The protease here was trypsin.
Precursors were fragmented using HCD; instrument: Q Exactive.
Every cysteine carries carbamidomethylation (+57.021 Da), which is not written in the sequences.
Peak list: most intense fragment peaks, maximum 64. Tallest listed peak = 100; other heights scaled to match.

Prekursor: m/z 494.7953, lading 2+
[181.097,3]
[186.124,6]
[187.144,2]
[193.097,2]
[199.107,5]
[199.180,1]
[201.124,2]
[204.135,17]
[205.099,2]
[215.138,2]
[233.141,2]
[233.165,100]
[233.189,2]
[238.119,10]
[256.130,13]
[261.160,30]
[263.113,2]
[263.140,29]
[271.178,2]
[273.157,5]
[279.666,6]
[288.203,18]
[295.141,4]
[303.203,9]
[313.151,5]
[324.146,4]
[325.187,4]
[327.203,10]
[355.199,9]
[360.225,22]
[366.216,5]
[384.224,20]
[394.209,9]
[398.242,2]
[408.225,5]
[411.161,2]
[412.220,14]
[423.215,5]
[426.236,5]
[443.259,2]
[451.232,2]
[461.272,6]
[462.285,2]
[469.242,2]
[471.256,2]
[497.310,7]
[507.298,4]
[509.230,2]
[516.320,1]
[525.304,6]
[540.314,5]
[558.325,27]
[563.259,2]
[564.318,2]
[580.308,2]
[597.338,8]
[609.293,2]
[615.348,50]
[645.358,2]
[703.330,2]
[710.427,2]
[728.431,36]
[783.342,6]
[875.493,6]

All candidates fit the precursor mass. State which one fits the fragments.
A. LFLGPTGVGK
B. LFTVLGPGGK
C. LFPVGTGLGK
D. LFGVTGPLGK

Option A: LFLGPTGVGK. A count of matched b and y ions gives 10 for A, 5 for B, 5 for C and 4 for D.

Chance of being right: 0.99
Labelled peaks:
181.097 → internal-PT-H2O
186.124 → y2-H2O
199.107 → internal-PT
204.135 → y2
233.165 → a2
238.119 → internal-GPT-H2O
256.130 → internal-GPT
261.160 → b2
279.666 → y6 2+
303.203 → y3
313.151 → internal-GPTG
355.199 → internal-PTGV
360.225 → y4
412.220 → internal-PTGVG
443.259 → y5-H2O
461.272 → y5
540.314 → y6-H2O
558.325 → y6
597.338 → y7-H2O
615.348 → y7
710.427 → y8-H2O
728.431 → y8
875.493 → y9